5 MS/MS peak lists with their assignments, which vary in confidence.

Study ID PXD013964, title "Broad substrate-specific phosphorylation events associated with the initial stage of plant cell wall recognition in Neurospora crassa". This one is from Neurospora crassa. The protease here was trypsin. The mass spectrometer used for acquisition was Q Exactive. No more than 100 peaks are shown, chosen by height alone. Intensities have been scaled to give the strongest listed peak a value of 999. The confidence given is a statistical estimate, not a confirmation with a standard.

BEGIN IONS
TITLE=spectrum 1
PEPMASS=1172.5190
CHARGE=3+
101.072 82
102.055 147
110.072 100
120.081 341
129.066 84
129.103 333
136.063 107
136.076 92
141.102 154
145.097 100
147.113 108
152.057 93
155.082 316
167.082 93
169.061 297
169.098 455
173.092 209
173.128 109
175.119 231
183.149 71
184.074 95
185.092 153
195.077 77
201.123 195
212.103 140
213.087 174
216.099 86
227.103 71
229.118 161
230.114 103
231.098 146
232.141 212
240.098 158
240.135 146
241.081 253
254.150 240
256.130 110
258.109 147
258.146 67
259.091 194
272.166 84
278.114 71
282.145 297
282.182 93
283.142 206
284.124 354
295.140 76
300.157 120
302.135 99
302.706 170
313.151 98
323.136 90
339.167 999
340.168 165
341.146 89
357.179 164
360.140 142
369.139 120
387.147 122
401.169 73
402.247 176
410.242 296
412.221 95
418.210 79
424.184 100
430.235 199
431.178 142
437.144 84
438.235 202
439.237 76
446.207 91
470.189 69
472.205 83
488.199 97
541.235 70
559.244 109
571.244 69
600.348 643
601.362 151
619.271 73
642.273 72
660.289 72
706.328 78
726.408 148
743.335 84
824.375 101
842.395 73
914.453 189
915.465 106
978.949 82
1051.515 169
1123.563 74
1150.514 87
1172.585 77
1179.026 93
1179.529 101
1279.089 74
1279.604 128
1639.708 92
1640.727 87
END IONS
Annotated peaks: 101.072 immonium Q, 102.055 immonium E, 110.072 immonium H, 120.081 immonium F, 145.097 a(2), 155.082 b(2)-18, 173.092 b(2), 175.119 y(1), 232.141 y(2), 240.135 int. SIG-18, 256.130 int. PTG, 258.146 int. SIG, 284.124 b(3)-18, 300.157 int. LDA, 302.135 b(3), 360.140 int. TEE, 401.169 int. GDLD, 402.247 y(4), 431.178 b(4), 488.199 int. TEEQ, 559.244 b(5), 600.348 y(6), 642.273 b(6)-18, 660.289 b(6), 824.375 y(8), 842.395 b(8)-18, 914.453 y(10)-98, 978.949 y(19)-98(2+), 1051.515 y(11)-98, 1150.514 y(22)-98(2+), 1179.026 y(23)-98(2+), 1179.529 y(23)-98(2+) M+1, 1279.089 y(25)-98(2+), 1639.708 y(16)-98
Best match: ATEEQTTVSIGDLDAFVTENEDHGMGS(+79.97)PTGLGR picked at isotope +1
Conf.: very high, 99%
Alternatives: none
Formula: C142H225N40O60PS
Observed mass: 3514.535 Da (M+1 peak)

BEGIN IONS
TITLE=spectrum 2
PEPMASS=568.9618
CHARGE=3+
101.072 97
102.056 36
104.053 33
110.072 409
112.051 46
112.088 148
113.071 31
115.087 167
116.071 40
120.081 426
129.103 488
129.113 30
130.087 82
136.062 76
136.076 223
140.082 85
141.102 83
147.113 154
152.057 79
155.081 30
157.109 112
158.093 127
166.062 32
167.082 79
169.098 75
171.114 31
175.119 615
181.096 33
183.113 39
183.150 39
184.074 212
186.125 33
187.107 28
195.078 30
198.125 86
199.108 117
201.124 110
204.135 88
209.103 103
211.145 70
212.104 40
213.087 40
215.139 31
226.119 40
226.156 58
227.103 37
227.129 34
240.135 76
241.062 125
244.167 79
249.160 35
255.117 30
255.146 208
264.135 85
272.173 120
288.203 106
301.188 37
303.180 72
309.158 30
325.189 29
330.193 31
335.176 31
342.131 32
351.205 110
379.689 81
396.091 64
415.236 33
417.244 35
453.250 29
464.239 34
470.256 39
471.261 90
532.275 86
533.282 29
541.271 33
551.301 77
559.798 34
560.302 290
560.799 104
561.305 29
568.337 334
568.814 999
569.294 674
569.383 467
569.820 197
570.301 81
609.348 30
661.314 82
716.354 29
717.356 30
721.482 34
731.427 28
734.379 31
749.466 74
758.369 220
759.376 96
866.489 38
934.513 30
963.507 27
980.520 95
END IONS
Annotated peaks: 102.056 immonium E, 112.088 immonium R-17, 129.113 immonium R, 157.109 y(1)-18, 158.093 y(1)-17, 169.098 b(2)-18, 175.119 y(1), 187.107 b(2), 288.203 y(2), 379.689 y(6)(2+), 417.244 y(3), 532.275 y(4), 533.282 y(4) M+1, 661.314 y(5), 716.354 b(6)-18, 717.356 b(6)-18 M+1, 749.466 b(7)-98, 758.369 y(6), 759.376 y(6) M+1
Best match: SVRPLT(+79.97)LVPEDELR picked at isotope +1
Conf.: low, 55%
Alternatives: S(+79.97)VRPLTLVPEDELR picked at isotope +1 (low, 40%)
Localization is not certain.
Observed mass: 1703.864 Da (M+1 peak)

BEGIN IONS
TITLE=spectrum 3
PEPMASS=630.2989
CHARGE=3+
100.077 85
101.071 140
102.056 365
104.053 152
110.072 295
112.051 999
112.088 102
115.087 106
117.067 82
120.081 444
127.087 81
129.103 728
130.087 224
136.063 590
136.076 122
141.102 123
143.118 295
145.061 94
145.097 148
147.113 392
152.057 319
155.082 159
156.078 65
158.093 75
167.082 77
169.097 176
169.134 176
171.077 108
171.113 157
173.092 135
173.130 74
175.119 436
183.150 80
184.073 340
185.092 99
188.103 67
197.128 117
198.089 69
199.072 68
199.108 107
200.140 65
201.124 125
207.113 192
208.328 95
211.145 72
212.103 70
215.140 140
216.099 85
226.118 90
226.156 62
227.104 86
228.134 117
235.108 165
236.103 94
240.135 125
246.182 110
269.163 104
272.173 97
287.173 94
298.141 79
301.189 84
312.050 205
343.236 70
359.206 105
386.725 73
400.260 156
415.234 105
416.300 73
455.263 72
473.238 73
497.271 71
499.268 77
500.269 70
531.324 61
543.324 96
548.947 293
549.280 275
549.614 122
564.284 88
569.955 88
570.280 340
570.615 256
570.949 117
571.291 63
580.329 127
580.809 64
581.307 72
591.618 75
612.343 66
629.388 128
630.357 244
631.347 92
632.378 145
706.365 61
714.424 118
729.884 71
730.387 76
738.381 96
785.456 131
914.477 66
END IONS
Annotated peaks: 117.067 a(2), 120.081 immonium F, 129.103 y(1)-18, 130.087 y(1)-17, 145.061 b(2), 147.113 y(1), 184.073 b(3)-18, 246.182 y(2), 343.236 y(3), 400.260 y(4), 714.424 y(8), 738.381 y(16)-98(2+), 785.456 y(9)
Best match: GSGISFS(+79.97)SGDKAGSGIGPVK picked at isotope +1
Conf.: very low, 30%
Alternatives: GSGIS(+79.97)FSSGDKAGSGIGPVK picked at isotope +1 (very low, 30%); GSGISFSS(+79.97)GDKAGSGIGPVK picked at isotope +1 (very low, 25%)
Localization is not certain.
Observed mass: 1887.875 Da (M+1 peak)

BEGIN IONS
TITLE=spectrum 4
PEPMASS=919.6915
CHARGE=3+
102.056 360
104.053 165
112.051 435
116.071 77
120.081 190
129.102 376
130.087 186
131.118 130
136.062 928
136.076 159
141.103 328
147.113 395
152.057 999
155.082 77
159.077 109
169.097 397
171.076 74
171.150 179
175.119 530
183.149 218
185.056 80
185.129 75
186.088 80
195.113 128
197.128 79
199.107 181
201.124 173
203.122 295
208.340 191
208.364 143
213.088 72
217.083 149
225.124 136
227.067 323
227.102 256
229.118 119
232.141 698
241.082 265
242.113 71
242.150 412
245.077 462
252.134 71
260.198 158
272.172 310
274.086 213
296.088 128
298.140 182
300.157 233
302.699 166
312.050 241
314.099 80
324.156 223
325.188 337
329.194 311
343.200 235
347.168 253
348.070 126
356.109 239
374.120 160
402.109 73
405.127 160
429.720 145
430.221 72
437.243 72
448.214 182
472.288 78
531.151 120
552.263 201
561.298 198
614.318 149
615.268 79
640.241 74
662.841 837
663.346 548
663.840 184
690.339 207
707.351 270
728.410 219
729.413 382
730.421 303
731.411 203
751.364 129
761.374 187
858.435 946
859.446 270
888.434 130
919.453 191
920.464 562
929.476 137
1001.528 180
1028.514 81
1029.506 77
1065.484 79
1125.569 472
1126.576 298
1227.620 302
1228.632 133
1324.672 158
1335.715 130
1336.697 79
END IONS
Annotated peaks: 102.056 immonium E, 129.102 y(1)-18, 130.087 y(1)-17, 147.113 y(1), 260.198 y(2), 402.109 b(4)-98, 531.151 b(5)-98, 614.318 y(11)(2+), 662.841 y(12)(2+), 663.346 y(12)(2+) M+1, 888.434 y(8), 1001.528 y(9), 1227.620 y(11), 1228.632 y(11) M+1, 1324.672 y(12)
Best match: C(+57.02)GS(+79.97)DEDEDEEDAPPEIDAQENAIK picked at isotope +1
Conf.: high, 90%
Alternatives: none
Formula: C106H163N28O54PS
Observed mass: 2756.053 Da (M+1 peak)

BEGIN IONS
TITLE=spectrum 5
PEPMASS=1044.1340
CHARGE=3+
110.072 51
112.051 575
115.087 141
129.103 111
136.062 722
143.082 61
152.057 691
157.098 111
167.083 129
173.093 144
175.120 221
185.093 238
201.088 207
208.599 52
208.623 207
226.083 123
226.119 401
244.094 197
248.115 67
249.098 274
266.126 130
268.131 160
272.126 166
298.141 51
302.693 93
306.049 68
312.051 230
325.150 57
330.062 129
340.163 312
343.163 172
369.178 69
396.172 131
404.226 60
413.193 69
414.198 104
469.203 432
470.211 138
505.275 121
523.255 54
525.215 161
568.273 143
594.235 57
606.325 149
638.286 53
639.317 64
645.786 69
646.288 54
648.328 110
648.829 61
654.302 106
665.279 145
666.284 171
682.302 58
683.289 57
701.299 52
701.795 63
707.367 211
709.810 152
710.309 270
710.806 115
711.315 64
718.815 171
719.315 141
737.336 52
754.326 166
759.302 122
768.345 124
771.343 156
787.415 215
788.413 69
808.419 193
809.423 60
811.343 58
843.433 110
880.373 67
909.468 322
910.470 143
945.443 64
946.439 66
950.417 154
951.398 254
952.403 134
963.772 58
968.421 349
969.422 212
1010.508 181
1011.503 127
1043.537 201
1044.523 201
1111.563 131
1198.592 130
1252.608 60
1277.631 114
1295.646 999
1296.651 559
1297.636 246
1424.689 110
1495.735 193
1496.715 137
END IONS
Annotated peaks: 110.072 immonium H, 175.120 y(1), 248.115 b(2)-18, 249.098 b(2)-17, 266.126 b(2), 298.141 int. AEP, 325.150 int. NEV-18, 340.163 int. PQN, 343.163 int. NEV, 396.172 b(3)-17, 404.226 y(3), 413.193 b(3), 414.198 int. NEVA, 469.203 int. PQNE, 470.211 int. PQNE M+1, 505.275 y(4), 525.215 b(4)-17, 568.273 int. PQNEV, 606.325 y(5), 639.317 y(12)-18(2+), 648.328 y(12)(2+), 648.829 y(12)(2+) M+1, 654.302 b(13)-98(2+), 682.302 b(6)-18, 683.289 b(6)-17, 707.367 y(6), 718.815 b(14)-98(2+), 719.315 b(14)-98(2+) M+1, 754.326 b(7)-17, 768.345 b(15)-98(2+), 771.343 b(7), 808.419 y(7), 809.423 y(7) M+1, 811.343 b(8)-17, 909.468 y(8), 910.470 y(8) M+1, 968.421 b(10)-98, 969.422 b(10)-98 M+1, 1010.508 y(9), 1011.503 y(9) M+1, 1111.563 y(10), 1198.592 y(11), 1277.631 y(12)-18, 1295.646 y(12), 1296.651 y(12) M+1, 1424.689 y(13), 1495.735 y(14)
Best match: QHFESAAGS(+79.97)APQNEVAEPSTTTTTTTTQR picked at isotope +2
Conf.: very high, 99%
Alternatives: none
Formula: C125H199N38O54P
Observed mass: 3129.380 Da (M+2 peak)